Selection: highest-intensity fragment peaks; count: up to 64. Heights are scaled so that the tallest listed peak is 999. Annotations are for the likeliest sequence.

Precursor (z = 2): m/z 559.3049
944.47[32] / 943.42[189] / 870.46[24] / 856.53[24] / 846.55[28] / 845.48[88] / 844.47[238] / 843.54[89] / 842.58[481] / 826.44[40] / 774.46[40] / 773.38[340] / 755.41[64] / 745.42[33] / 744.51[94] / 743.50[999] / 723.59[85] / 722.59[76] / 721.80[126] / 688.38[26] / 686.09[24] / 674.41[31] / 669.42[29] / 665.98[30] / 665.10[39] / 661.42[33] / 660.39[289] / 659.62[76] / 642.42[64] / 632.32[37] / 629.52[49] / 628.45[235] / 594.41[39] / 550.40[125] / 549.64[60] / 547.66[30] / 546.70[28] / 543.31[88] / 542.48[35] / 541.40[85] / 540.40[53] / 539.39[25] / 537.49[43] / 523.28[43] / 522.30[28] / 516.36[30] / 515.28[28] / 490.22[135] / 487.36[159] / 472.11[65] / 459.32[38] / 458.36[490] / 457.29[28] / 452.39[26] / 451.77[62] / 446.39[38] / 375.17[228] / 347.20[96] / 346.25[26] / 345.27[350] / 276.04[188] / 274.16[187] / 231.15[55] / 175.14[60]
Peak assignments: 175.14 -> y1 | 274.16 -> y2 | 345.27 -> y3 | 458.36 -> y4 | 628.45 -> y6 | 743.50 -> y7 | 842.58 -> y8 | 487.36 -> y9++ | 276.04 -> b3 | 375.17 -> b4 | 490.22 -> b5 | 660.39 -> b7 | 773.38 -> b8 | 844.47 -> b9 | 943.42 -> b10 | 539.39 -> y5-H2O | 540.40 -> y5-NH3 | 543.31 -> b6-H2O | 642.42 -> b7-H2O | 755.41 -> b8-H2O | 826.44 -> b9-H2O | 347.20 -> a4 | 632.32 -> a7 | 550.40 -> precursor-H2O++ | 459.32 -> y4 isotope | 629.52 -> y6 isotope | 661.42 -> b7 isotope | 744.51 -> y7 isotope | 774.46 -> b8 isotope | 843.54 -> y8 isotope | 845.48 -> b9 isotope | 944.47 -> b10 isotope
Proposed peptide: SGMVDAVLAVR
Estimated confidence: near certain
Modified residues: none; Chemical formula: C47H84N14O15S; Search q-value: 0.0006; Order taken from the database: S1-G2, A6-V7

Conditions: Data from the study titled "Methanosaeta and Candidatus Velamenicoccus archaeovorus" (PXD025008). Recorded for this sample: run type: fraction series; organism: Methanosaeta and Candidatus Velamenicoccus archaeovorus (enrichment culture); material: cells; medium: methanogenic medium with limonene as carbon source; fraction: gel slice 10. The peptides result from digestion with trypsin. Mass spectrometer: LTQ Orbitrap Velos. Fragmentation method: CID. Expect fragment mass errors of up to 0.5 m/z.